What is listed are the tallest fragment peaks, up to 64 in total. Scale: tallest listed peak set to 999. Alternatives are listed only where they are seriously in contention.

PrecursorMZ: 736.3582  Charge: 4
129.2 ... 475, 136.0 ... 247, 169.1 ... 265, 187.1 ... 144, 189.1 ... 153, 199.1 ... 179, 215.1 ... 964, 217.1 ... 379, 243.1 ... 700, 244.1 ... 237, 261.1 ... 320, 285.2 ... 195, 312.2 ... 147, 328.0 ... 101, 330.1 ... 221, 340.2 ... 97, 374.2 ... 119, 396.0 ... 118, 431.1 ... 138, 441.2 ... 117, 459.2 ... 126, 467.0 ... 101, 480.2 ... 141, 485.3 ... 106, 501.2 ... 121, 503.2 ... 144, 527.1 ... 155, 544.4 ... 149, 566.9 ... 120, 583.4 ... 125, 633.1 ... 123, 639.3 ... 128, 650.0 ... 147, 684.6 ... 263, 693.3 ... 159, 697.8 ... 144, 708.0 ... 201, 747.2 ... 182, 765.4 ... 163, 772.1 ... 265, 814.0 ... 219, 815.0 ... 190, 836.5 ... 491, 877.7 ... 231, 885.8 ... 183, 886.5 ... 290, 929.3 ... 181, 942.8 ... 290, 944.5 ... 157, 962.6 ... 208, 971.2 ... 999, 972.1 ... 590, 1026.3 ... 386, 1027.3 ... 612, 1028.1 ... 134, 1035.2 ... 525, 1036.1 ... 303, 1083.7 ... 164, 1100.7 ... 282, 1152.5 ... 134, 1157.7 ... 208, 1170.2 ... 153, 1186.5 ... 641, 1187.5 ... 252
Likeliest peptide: LESELGNMQGLVEDFKNKYEDEINK (0.99)
Molecular formula: C127H200N32O46S; Monoisotopic mass: 2941.4015 Da; Mass error: +0.7 ppm; Bonds covered: 16 of 24; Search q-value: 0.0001; Protein: Keratin, type II cytoskeletal 8 (krt8.L, A0A974DRN8); Species: Xenopus laevis; Observed mass: 2941.404 Da; Residues the ladder does not order: L1-E2, E13-K16, N17-Y19, E20-D21, N24-K25
Annotation: 129.2 [y1-H2O], 136.0 [Y immonium], 215.1 [a2], 243.1 [b2], 261.1 [y2], 312.2 [b3-H2O], 330.1 [b3], 374.2 [y3], 441.2 [b4-H2O], 459.2 [b4], 485.3 [y4-H2O], 503.2 [y4], 747.2 [y6], 772.1 [y12 2+ or y19 3+], 836.5 [y13 2+], 885.8 [y14 2+], 942.8 [y15 2+], 971.2 [y16 2+], 1035.2 [y17 2+], 1100.7 [y18 2+], 1152.5 [y9], 1157.7 [y19 2+], 1186.5 [y20 2+]

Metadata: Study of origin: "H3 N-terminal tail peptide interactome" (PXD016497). Source species: Xenopus laevis. Experimental condition: material: egg extract; extract: biotinylated H3.3 N-terminal tail peptide pull-down, streptavidin beads. Protease for the digest: trypsin. Mass spectrometer: Orbitrap Fusion. Fragmentation method: HCD. Fragment m/z values are accurate only to about 0.5.